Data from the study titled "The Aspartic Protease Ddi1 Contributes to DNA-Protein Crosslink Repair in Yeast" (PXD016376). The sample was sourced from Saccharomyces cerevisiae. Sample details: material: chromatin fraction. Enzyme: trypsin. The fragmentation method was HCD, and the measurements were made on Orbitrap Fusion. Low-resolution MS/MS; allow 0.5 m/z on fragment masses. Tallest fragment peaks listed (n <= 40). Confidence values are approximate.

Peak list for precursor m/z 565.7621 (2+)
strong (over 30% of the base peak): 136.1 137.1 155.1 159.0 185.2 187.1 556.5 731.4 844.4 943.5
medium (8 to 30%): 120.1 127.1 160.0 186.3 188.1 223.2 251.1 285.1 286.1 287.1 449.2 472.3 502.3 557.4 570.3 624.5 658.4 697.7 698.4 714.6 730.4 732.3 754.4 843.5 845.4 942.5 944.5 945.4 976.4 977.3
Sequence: GPYDHFMQK(+8.01) 85%; else GPYDHFQMK(+8.01) 10%
Chemical formula: C45[13C]6H71N11[15N]2O14S
Calculated monoisotopic mass: 1129.5106 Da
Precursor error: -0.9 ppm
Matched intensity: 20%
Backbone bonds with an ion: 2 of 8
Organism: Saccharomyces cerevisiae
Precursor neutral mass: 1129.510 Da
Residues whose order the peaks leave open: G1-D4, F6-K9
Matched peaks (first sequence): 120.1 is F immonium, 127.1 is a2, 136.1 is Y immonium, 155.1 is y1 or b2, 556.5 is precursor-18^2+, 570.3 is b5, 698.4 is y5, 976.4 is y7 or b8